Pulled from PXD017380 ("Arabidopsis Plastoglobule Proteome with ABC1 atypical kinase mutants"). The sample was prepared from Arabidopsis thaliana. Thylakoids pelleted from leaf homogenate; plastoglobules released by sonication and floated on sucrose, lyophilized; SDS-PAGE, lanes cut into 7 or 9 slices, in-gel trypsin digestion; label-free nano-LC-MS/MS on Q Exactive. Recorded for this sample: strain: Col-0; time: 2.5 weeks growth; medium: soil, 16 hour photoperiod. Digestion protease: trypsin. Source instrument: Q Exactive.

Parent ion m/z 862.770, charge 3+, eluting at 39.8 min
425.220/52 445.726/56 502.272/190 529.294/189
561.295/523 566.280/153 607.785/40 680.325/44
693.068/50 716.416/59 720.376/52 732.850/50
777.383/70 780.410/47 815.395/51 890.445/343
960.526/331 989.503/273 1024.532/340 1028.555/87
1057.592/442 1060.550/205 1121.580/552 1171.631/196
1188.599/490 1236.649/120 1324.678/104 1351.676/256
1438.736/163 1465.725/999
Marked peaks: 445.726 [b8++]; 561.295 [y9++]; 566.280 [y4]; 716.416 [y6-CH4SO]; 780.410 [y6]; 890.445 [b8]; 989.503 [b9]; 1024.532 [y8]; 1057.592 [y9-CH4SO]; 1060.550 [b10]; 1121.580 [y9]; 1171.631 [y10-CH4SO]; 1188.599 [b11]; 1351.676 [b12]; 1465.725 [b13]
Suggested sequence: VRDGVSFEVAQYNPPFTLPFM[+15.9949]R, 90%
Chemical formula: C119H176N30O33S | Calculated monoisotopic mass: 2585.2737 Da | Order taken from the database: V1-E8, P15-F16, T17-L18, P19-R22